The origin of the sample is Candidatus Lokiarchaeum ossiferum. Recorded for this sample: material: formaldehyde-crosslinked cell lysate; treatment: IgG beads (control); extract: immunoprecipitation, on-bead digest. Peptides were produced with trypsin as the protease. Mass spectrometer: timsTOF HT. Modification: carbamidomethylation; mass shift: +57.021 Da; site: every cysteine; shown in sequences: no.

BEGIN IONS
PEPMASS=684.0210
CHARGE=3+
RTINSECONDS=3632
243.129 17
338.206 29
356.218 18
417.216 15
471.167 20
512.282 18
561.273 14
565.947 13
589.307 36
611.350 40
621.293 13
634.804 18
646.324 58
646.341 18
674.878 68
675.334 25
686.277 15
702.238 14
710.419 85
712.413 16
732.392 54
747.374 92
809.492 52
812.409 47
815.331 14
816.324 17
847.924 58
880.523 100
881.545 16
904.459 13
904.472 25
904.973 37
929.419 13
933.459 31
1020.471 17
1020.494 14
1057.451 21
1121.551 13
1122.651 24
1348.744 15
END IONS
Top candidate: ELLACDPEEIAVVVLHDK (prob. 99%)
Modified residues: only the fixed ones; Molecular formula: C90H148N22O30S; Calculated monoisotopic mass: 2049.0452 Da; Mass error: -2.0 ppm; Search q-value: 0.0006; Residues whose order the peaks leave open: E1-L2, P7-E8, L15-K18
Fragment matches: 880.52 (y8) | 710.42 (y6) | 674.88 (y12^2) | 847.92 (y15^2) | 732.39 (y13^2) | 809.49 (y7) | 812.41 (y14^2) | 611.35 (y5) | 904.97 (y16^2 M+1) | 338.21 (b3-18) | 904.47 (y16^2) | 1122.65 (y10) | 1057.45 (b9) | 512.28 (y4) | 356.22 (b3) | 1348.74 (y12)
Probable co-eluting peptide: VFTSWTGGGAAASR [z=2] - 589.31 (y7) | 646.32 (y8) | 747.37 (y9) | 933.46 (y10)